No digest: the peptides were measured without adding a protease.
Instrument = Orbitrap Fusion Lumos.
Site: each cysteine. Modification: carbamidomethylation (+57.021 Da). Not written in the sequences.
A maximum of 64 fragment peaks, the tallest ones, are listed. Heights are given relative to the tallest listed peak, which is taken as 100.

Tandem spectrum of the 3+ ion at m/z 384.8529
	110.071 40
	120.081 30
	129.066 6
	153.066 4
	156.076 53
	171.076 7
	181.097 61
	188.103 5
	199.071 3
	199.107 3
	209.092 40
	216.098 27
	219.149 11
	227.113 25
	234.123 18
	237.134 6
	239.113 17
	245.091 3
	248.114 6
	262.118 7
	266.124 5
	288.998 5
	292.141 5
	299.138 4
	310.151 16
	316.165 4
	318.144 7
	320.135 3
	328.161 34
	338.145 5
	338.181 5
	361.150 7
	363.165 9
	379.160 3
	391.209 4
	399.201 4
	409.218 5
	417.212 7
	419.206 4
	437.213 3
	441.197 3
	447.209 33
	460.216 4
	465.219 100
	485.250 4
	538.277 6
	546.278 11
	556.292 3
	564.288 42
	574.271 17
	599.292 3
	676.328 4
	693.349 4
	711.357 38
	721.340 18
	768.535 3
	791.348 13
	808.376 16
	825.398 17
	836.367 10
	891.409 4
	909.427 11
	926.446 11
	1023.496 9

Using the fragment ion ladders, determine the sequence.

The precursor m/z of 384.8529 at charge 3+ translates to a neutral mass of 1151.537 Da.

In the y series, reading runs from the C-terminus and begins at water plus a proton (19.018):
y1 156.076: +137.058 = H
y2 227.113: +71.037 = A
y3 328.161: +101.048 = T
y4 465.219: +137.058 = H
y5 564.288: +99.069 = V
y6 711.357: +147.069 = F
y ion 1023.496: +312.139 = an unresolved gap
From: last y ion; to: whole peptide (MH+); difference: 129.05 = E

b ladder as read from the N-terminus, with a proton (1.007) as the base:
b ion 825.398: +824.391 = an unresolved gap
b ion 926.446: +101.048 = T
Subtract the last b ion from the whole peptide (MH+, less water): 208.09 = maybe A + H; order not shown

Putting the steps together: E[312.139]FVHTAH. This is not a full sequence.

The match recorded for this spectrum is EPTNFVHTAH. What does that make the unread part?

- PTN: calculated 312.143, observed 312.139
Peptide mass: 1151.536 Da (calculated).

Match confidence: 0.99
Marked peaks:
* 465.219 = y4
* 156.076 = y1
* 564.288 = y5
* 209.092 = b2-H2O
* 110.071 = immonium H
* 711.357 = y6
* 328.161 = y3
* 447.209 = y4-H2O
* 120.081 = immonium F
* 216.098 = int. TN
* 227.113 = y2
* 234.123 = int. NF-CO
* 825.398 = b7
* 239.113 = int. HT
* 310.151 = y3-H2O
* 546.278 = y5-H2O
* 926.446 = b8
* 363.165 = int. TNF
* 1023.496 = y9
* 262.118 = int. NF
* 237.134 = int. VH
* 338.181 = int. VHT
* 409.218 = int. VHTA
* 188.103 = int. TN-CO
* 485.250 = int. FVHT
* 693.349 = y6-H2O
* 460.216 = int. PTNF
* 199.107 = a2